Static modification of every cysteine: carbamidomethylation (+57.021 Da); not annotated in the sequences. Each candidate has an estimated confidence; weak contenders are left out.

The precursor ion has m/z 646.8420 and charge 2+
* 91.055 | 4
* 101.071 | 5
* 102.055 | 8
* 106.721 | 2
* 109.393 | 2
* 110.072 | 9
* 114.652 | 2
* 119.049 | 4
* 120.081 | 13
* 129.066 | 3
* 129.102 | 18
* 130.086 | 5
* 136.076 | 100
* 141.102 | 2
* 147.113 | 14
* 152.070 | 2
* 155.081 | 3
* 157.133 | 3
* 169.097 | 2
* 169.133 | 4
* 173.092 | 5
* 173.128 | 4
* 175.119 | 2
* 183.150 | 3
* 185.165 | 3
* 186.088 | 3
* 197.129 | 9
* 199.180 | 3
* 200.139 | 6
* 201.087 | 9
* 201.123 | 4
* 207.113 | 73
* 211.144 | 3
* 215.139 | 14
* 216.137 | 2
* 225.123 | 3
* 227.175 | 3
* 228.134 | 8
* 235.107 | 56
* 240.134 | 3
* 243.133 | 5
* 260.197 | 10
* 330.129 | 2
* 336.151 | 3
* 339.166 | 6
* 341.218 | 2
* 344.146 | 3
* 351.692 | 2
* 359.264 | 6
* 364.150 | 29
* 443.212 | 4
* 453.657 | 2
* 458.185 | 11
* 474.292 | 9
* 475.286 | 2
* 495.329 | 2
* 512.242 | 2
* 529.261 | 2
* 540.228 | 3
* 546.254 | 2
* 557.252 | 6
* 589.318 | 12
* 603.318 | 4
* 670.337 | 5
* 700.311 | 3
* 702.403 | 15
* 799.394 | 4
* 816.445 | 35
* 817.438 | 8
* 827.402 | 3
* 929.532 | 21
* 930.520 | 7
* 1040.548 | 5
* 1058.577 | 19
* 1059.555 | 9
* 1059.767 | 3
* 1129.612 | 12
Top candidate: YAEINLDDVLK
Confidence: near certain
Also possible: none
Monoisotopic mass: 1291.6660 Da
Error: +2.7 ppm
Cleavages seen: 10 of 10
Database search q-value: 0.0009
Protein: 4-hydroxy-3-methylbut-2-enyl diphosphate reductase (ispH, E6MGB2)
Residues: 488-498
Marked peaks:
102.06: immonium E
129.10: y1-H2O
130.09: y1-NH3
136.08: immonium Y
147.11: y1
173.09: int. AE-CO
200.14: int. IN-CO
201.09: int. AE
207.11: a2
215.14: int. EI-CO
225.12: int. EI-H2O
228.13: int. IN
235.11: b2
243.13: int. EI
260.20: y2
330.13: int. DDV
341.22: int. INL
344.15: int. LDD
359.26: y3
364.15: b3
443.21: int. LDDV
458.19: int. NLDD
474.29: y4
589.32: y5
702.40: y6
816.45: y7
929.53: y8
1058.58: y9
1129.61: y10

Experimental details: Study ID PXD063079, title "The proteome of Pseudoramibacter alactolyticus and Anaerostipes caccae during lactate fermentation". The study covers Anaerostipes caccae and Pseudoramibacter alactolyticus. The sample: material: cells; time: mid-exponential phase. enzyme=trypsin. Mass spectrometer: Q Exactive. Fragmentation method: HCD.